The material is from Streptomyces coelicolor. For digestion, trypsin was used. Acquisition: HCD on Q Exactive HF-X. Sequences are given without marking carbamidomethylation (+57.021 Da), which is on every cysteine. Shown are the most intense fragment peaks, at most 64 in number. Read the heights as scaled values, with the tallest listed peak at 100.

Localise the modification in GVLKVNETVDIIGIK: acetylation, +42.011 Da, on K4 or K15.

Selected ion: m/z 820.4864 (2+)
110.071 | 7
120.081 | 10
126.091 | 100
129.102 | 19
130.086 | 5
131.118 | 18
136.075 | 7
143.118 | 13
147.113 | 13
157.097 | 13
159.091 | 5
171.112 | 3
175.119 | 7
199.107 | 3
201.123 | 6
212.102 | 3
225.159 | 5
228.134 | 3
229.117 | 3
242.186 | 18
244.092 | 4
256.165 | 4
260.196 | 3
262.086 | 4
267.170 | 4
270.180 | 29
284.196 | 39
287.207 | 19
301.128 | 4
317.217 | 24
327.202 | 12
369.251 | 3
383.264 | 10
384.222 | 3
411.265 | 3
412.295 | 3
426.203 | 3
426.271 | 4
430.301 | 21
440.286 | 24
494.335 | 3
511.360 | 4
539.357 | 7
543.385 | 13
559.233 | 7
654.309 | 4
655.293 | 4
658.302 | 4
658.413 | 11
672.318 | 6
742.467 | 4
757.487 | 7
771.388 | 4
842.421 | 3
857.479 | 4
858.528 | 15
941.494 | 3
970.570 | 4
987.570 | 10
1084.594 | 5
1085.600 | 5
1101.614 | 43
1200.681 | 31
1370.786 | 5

Putting the modification on K4 matches y3 at 317.217, y10 at 1101.614 and y11 at 1200.681; putting it on K15 does not. GVLK(ac)VNETVDIIGIK, modified at K4.

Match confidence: almost certain
Peak assignments: 126.09 K(ac)-17 immonium; 129.10 a2; 130.09 y1-17; 143.12 K(ac) immonium; 147.11 y1; 157.10 b2; 171.11 int IG; 201.12 int TV; 229.12 int DI; 242.19 a3; 244.09 int NE; 260.20 y2; 270.18 b3; 284.20 int LK(ac); 317.22 y3; 383.26 int VLK(ac); 384.22 int K(ac)VN; 430.30 y4; 440.29 b4; 511.36 a5; 539.36 b5; 543.39 y5; 658.41 y6; 757.49 y7; 858.53 y8; 987.57 y9; 1084.59 y10-17; 1085.60 y10-17 13C; 1101.61 y10; 1200.68 y11; 1370.79 y12